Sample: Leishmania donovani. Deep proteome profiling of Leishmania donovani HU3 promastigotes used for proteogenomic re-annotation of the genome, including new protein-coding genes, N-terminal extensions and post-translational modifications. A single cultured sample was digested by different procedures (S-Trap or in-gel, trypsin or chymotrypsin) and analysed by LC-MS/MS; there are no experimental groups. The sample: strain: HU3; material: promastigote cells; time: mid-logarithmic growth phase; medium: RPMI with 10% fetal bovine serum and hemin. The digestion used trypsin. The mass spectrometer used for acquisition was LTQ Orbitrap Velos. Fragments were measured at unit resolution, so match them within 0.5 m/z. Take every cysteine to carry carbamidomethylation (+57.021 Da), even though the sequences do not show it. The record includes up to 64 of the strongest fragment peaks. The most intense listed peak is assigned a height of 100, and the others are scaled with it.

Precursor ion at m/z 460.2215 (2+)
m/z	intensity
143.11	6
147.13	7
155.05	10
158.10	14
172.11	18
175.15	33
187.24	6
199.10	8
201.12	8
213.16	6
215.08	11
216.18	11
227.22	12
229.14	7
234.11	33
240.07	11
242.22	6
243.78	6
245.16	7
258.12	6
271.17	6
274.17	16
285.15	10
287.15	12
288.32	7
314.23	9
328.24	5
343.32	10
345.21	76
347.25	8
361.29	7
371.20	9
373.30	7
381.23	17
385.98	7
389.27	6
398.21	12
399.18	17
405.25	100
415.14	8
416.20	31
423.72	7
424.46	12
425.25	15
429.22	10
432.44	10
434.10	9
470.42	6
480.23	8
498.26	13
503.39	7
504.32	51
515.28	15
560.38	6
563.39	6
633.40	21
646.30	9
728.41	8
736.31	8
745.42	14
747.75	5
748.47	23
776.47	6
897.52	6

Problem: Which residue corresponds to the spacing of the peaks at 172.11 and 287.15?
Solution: Spacing 115.04 -> aspartate (D), residue mass 115.03.

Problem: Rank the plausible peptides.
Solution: GNDEVMVR (99%)

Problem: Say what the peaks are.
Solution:
ion	m/z
y1	175.15
y2	274.17
y3	405.25
y4	504.32
y5	633.40
y6	748.47
b2	172.11
b3	287.15
b4	416.20
b5	515.28
b6	646.30
b7	745.42
y1-NH3	158.10
b2-NH3	155.05
b4-H2O	398.21
b4-NH3	399.18
b5-NH3	498.26
b7-NH3	728.41

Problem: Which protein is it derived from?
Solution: Aconitate hydratase (CGC21_3280, E9BDN2), residues 719 to 726 (other genes whose proteins hold it: 2).

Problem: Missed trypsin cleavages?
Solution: No missed sites.

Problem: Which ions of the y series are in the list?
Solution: y1, y2, y3, y4, y5 and y6.